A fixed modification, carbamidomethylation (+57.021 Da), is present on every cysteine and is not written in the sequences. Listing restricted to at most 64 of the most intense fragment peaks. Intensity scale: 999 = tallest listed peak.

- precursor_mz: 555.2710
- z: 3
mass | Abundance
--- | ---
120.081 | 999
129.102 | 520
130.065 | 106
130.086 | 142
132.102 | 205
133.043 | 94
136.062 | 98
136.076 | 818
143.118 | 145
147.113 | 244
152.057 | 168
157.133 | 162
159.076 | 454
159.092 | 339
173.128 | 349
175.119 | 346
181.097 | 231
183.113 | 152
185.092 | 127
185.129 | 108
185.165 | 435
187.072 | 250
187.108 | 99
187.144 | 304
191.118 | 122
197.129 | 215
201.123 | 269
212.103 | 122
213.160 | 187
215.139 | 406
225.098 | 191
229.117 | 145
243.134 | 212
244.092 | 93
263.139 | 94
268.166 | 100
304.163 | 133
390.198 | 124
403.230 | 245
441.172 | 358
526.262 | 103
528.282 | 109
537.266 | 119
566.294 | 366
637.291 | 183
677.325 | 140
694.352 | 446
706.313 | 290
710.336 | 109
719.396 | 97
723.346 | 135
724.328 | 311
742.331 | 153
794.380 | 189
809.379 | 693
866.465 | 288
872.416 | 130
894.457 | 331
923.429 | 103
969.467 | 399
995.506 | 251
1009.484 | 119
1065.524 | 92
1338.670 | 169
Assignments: 136.076 Y immonium | 175.119 y1 | 225.098 b2 | 304.163 y2 | 403.230 y3 | 441.172 b4 | 566.294 y4 | 637.291 b6-H2O | 677.325 y5-NH3 | 694.352 y5 | 724.328 b7-H2O | 742.331 b7 | 809.379 y6
Suggested sequence: HSTDITSLDQYVER
Conf.: near certain
Elemental formula: C70H110N20O27
Monoisotopic mass: 1662.7849 Da
Precursor error: +3.7 ppm
Intensity explained: 29%
Cleavages seen: 9 of 13
Neutral mass: 1662.791 Da
Peptide ends: one end was not made by the enzyme
Order not shown by the fragments: H1-S2, T3-D4, I5-S7

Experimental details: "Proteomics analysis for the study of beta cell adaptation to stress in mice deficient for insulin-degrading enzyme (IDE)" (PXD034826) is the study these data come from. Sample origin: Mus musculus. The sample: strain: NOD; material: pancreatic islets. The protease here was trypsin. The experiment used timsTOF as its mass spectrometer. Peaks come from MaxQuant's processed lists, in which most multiply charged fragments are given as 1+.